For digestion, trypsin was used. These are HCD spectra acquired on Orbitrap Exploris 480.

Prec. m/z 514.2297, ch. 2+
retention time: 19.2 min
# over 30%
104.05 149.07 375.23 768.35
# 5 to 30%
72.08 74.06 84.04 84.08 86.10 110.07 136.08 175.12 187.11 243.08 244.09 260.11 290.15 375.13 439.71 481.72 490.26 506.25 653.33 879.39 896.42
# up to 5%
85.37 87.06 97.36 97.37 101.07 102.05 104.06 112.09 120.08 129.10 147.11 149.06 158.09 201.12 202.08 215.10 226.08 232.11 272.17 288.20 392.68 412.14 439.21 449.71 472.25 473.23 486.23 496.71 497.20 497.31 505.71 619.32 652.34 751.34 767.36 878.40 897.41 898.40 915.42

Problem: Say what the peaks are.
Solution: 84.04 Imm-Q-17, 86.10 Imm-L/I, 101.07 Imm-Q, 104.05 Imm-M, 112.09 Imm-R-17, 136.08 Imm-Y, 158.09 y1-17, 175.12 y1, 201.12 internal SI, 232.11 a2, 243.08 b2-17, 244.09 internal QD, 260.11 b2, 288.20 y2, 375.13 b3, 375.23 y3, 439.71 y7-18^2+, 472.25 y4-18, 473.23 y4-17, 490.26 y4, 505.71 precursor-17^2+, 653.33 y5, 768.35 y6, 878.40 y7-18, 879.39 y7-17, 896.42 y7

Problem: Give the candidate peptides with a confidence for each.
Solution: {"MQDYN(deam)SIR": "near certain"}

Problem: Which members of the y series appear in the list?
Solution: y1, y2, y3, y4, y5, y6 and y7.